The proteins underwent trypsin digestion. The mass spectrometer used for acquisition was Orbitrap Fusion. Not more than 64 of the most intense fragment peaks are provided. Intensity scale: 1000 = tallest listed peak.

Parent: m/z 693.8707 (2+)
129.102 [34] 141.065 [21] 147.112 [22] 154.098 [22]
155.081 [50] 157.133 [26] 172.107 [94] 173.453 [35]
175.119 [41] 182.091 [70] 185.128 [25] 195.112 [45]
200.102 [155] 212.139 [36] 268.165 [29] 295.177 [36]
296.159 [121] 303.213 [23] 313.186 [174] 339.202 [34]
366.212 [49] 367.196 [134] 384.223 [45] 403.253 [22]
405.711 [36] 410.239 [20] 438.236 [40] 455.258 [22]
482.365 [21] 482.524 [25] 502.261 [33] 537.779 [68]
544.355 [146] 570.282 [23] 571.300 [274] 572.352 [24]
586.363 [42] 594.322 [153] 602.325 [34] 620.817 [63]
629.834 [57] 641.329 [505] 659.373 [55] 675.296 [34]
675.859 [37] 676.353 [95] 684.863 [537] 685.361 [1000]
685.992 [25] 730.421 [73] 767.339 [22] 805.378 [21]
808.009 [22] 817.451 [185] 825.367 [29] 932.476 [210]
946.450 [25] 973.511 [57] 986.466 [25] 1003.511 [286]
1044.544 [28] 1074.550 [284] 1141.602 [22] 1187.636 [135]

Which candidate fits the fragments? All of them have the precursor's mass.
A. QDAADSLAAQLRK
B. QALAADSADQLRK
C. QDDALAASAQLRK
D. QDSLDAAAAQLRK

QALAADSADQLRK, labeled B. Ion matches (b and y): 5 for A, 20 for B, 5 for C and 5 for D.

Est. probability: 99%
What each peak is: 129.10 -> y1-H2O | 147.11 -> y1 | 157.13 -> internal-AL-CO | 172.11 -> a2 | 182.09 -> b2-H2O | 185.13 -> internal-AL | 200.10 -> b2 | 295.18 -> b3-H2O | 296.16 -> b3-NH3 | 303.21 -> y2 | 313.19 -> b3 | 366.21 -> b4-H2O | 367.20 -> b4-NH3 | 384.22 -> b4 | 438.24 -> b5-NH3 | 455.26 -> b5 | 502.26 -> y9(2+) | 537.78 -> y10(2+) | 544.36 -> y4 | 570.28 -> b6 | 594.32 -> y11(2+) | 620.82 -> b12(2+) | 629.83 -> y12(2+) | 659.37 -> y5 | 684.86 -> precursor-H2O(2+) | 685.36 -> precursor-NH3(2+) | 730.42 -> y6 | 817.45 -> y7 | 825.37 -> b9-H2O | 932.48 -> y8 | 1003.51 -> y9 | 1074.55 -> y10 | 1187.64 -> y11